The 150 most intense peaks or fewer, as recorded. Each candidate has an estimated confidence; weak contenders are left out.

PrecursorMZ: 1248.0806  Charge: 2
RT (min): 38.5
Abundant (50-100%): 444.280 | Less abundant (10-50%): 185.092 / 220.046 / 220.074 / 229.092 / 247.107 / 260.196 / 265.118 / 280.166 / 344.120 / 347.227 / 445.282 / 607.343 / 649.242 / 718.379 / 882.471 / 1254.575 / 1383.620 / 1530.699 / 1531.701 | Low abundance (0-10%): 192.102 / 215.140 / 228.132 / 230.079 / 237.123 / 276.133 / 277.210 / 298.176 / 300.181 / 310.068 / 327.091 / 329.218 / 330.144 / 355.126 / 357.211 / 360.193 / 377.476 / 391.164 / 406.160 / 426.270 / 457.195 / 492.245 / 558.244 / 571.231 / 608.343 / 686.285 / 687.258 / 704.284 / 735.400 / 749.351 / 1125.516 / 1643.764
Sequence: YTLNNDMLFEENEFQYPSIK, probability 0.99
Theoretical neutral mass: 2494.1362 Da | Precursor error: +4.2 ppm | Share of listed intensity explained: 67% | Cleavages seen: 12 of 19 | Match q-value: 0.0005 | Protein's organism: Plasmodium falciparum
Assigned peaks: 260.196 is y2, 347.227 is y3, 444.280 is y4, 607.343 is y5, 735.400 is y6, 882.471 is y7, 1254.575 is y10, 1383.620 is y11, 1530.699 is y12, 1643.764 is y13, 265.118 is b2, 492.245 is b4, 329.218 is y3-H2O, 426.270 is y4-H2O, 718.379 is y6-NH3, 247.107 is b2-H2O, 360.193 is b3-H2O, 704.284 is b6-NH3, 237.123 is a2, 185.092 is internal PS, 215.140 is internal TL, 228.132 is internal LN, 229.092 is internal NN, 276.133 is internal FQ, 280.166 is internal PSI-H2O, 298.176 is internal PSI, 344.120 is internal NND, 406.160 is internal FEE, 445.282 is y4 M+1, 608.343 is y5 M+1, 1531.701 is y12 M+1

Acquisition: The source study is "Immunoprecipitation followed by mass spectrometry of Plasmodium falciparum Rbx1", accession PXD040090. Taxon: Plasmodium falciparum 3D7. Interaction partners of the Plasmodium falciparum RING-box protein Rbx1 were identified by Myc-Trap immunoprecipitation from parasites episomally expressing myc-tagged PfRbx1. Wild type D10 parasites processed the same way served as the control, with three experiments each. Recorded for this sample: genotype: episomal PfRbx1-myc expression; treatment: Myc-Trap immunoprecipitation; extract: anti-Myc immunoprecipitate eluate. Proteins were subjected to digestion with trypsin. Note that the data were acquired on Q Exactive HF with HCD fragmentation.